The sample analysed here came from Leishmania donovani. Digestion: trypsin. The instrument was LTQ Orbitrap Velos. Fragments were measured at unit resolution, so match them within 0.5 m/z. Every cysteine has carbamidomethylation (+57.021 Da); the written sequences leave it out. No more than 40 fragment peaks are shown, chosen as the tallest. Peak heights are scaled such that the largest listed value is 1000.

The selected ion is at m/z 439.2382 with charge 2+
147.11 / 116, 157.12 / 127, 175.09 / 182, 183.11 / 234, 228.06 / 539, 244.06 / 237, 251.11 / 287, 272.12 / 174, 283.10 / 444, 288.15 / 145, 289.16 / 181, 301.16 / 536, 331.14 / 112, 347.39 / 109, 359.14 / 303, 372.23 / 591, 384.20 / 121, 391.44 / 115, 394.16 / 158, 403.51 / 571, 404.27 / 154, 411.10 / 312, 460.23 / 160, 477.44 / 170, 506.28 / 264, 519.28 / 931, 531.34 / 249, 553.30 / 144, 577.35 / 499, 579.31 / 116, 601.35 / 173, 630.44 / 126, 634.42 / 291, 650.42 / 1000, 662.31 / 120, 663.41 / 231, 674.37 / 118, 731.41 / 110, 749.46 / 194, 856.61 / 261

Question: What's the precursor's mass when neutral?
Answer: Multiplying (m/z − 1.00728) by 2 gives a neutral mass of 876.462 Da.

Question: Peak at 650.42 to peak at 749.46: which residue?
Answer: The observed gap, 99.04, agrees with the residue mass of valine (V), 99.07.

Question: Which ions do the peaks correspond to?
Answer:
147.11  y1
301.16  y3
372.23  y4
519.28  y5
650.42  y6
749.46  y7
228.06  b3
359.14  b4
506.28  b5
577.35  b6
674.37  b7
731.41  b8
283.10  y3-H2O
331.14  a4

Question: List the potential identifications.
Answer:
1. AGVMFAPGK [confident]

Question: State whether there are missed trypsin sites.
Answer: No missed cleavages.

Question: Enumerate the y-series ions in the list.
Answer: y1, y3, y4, y5, y6 and y7.

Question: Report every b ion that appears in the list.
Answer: b3, b4, b5, b6, b7 and b8.